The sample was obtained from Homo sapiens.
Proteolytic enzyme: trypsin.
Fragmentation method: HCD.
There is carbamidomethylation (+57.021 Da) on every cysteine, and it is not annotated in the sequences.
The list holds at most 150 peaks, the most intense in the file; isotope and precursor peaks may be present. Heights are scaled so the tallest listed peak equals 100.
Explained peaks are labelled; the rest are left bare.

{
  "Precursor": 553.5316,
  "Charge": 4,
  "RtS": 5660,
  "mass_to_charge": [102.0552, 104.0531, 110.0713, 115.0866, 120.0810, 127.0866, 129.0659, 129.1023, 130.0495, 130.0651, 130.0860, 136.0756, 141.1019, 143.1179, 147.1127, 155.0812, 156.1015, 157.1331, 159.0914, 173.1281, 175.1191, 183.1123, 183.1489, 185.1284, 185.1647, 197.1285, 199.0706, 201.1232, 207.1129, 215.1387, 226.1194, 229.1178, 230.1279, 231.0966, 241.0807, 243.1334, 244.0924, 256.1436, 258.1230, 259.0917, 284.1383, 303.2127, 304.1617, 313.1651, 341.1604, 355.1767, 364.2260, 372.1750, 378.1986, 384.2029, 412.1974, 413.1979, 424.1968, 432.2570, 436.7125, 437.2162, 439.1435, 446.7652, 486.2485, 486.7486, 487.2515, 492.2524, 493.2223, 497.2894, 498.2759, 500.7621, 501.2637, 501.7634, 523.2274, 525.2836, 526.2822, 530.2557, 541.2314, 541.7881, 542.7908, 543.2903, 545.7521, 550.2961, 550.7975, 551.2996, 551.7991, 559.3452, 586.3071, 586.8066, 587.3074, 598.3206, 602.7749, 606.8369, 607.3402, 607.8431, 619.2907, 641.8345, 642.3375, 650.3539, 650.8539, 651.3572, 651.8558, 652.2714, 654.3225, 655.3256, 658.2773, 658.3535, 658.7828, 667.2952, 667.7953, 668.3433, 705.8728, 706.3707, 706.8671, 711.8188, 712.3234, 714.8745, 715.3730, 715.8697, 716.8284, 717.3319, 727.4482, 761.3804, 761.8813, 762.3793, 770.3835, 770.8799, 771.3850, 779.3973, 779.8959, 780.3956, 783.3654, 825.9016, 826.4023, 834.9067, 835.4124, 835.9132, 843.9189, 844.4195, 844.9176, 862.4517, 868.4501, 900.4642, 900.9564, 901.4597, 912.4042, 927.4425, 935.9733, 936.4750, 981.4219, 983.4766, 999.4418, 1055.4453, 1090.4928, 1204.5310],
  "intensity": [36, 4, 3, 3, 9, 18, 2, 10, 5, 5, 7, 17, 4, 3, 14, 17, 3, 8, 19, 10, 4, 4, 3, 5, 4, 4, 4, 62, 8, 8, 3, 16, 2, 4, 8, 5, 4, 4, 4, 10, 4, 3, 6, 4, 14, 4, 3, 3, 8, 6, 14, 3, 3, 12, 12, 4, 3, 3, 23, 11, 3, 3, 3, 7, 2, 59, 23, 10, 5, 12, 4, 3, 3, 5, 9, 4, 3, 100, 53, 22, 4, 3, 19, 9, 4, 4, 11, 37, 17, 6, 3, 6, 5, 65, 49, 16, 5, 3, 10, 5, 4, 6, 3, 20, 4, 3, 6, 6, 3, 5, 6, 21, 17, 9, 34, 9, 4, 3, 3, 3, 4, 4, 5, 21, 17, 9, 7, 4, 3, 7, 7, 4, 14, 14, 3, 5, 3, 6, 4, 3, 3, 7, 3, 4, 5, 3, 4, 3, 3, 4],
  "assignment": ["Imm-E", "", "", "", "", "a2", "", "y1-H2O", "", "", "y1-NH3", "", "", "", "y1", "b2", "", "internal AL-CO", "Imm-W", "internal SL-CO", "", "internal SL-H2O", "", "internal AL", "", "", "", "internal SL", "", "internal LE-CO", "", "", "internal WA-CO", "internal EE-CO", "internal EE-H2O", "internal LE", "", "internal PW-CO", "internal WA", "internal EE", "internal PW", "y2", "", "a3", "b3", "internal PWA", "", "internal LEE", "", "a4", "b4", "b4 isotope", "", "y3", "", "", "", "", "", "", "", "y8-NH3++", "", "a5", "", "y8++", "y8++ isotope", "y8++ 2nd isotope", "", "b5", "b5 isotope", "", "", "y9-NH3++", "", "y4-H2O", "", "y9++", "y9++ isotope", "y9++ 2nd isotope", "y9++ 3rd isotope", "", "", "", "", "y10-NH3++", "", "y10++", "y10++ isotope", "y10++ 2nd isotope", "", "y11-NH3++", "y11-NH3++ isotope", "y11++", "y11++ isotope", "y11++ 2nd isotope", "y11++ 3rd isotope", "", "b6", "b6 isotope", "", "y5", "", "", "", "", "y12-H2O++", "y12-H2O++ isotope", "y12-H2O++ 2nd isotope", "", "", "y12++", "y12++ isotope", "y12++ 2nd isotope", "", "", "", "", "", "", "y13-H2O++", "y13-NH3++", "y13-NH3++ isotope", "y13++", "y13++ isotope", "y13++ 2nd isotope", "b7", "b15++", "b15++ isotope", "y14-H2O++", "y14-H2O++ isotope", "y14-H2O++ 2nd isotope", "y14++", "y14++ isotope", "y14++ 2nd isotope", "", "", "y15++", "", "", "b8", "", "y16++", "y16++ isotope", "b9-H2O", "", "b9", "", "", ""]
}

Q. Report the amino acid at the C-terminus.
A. K (lysine).

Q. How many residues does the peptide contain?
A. It has 19 residues.

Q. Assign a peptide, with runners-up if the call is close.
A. GPWALEEESLVGREPEERK
Probability correct: 98%
Other candidates: n/a

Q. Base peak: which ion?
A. The peak at m/z 550.2961 is the ion y9++, which here means the last 9 residues (VGREPEERK), charge 2+.